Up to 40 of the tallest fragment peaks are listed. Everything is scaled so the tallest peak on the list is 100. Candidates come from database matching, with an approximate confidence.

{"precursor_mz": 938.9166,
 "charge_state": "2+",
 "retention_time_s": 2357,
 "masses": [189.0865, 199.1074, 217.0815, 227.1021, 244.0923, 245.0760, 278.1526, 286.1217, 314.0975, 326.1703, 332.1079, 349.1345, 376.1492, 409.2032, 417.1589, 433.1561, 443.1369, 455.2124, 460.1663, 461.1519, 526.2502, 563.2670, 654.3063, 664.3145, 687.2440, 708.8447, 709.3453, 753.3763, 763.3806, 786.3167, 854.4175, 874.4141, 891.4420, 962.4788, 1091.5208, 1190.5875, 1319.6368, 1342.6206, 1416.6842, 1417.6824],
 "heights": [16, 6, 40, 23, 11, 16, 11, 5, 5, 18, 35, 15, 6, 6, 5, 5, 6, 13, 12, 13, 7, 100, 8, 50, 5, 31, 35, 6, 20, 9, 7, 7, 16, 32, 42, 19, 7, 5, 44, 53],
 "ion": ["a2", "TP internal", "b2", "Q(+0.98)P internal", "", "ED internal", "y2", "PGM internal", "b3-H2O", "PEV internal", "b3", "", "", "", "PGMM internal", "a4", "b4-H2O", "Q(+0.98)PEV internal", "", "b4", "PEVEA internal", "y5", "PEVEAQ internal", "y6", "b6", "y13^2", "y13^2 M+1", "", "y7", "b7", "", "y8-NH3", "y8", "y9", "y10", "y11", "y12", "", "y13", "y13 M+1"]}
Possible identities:
1. SEDQ(+0.98)PEVEAQVTPGMMK (99%)
Modified residues: deamidation on Q4 | Formula: C77H125N19O31S2 | Precursor mass error: -2.3 ppm | Cleavages seen: 12 of 16 | Protein match: Thioredoxin domain-containing protein 3 (NME8, Q8N427) | Position in protein: 252-268 | Protein's organism: Homo sapiens | Residues the ladder does not order: S1-E2, P13-M15, M16-K17

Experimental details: Biological source: Homo sapiens. The protein sample was treated with trypsin for digestion. The fragments were produced by HCD.